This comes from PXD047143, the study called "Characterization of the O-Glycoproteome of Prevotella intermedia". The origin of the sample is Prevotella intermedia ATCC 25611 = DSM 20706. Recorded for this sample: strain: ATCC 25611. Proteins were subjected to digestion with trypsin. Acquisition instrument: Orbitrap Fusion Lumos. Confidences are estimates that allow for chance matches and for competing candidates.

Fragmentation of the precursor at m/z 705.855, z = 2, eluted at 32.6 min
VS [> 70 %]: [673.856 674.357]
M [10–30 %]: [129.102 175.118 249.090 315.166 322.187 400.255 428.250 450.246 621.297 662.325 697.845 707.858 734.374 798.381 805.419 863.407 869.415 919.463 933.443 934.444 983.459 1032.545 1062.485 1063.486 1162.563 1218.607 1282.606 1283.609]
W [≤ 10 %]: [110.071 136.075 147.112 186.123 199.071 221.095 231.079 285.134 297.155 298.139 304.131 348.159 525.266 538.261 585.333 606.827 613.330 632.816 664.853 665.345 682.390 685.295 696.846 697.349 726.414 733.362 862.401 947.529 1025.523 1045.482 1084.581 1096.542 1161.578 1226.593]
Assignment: KGEINALM[+15.9949]SEFR, 99%
Modified residues: oxidation on M8
Formula: C60H99N17O20S
Theoretical neutral mass: 1409.6973 Da
Cleavages seen: 10 of 11
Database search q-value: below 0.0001
Protein match: Phenylalanine--tRNA ligase alpha subunit (pheS, A0A2A6EEQ6)
Residues: 35-46
Annotated peaks: y1 (175.118), b2 (186.123), b3-H2O (297.155), b3-NH3 (298.139), b3 (315.166), y2 (322.187), a4 (400.255), b4 (428.250), b5-NH3 (525.266), y4 (538.261), a6 (585.333), b6 (613.330), y5-CH4SO (621.297), prec-CH4SO^2+ (673.856), prec-CH4SO^2+ M+1 (674.357), y5 (685.295), prec-H2O^2+ (696.846), prec-H2O^2+ M+1 (697.349), b7 (726.414), y6 (798.381), y7-CH4SO (805.419), y7 (869.415), y8-CH4SO (919.463), y8 (983.459), b10-CH4SO (1025.523), y9-CH4SO (1032.545), y9 (1096.542), y11-CH4SO (1218.607), y11 (1282.606), y11 M+1 (1283.609)
Probably co-isolated: M[+15.9949]TVEAEAPDFGAR (2+, m/z 705.32): b2 (249.090), b3 (348.159), y4 (450.246), y6 (662.325), y7 (733.362), y8 (862.401), y9 (933.443), y10 (1062.485)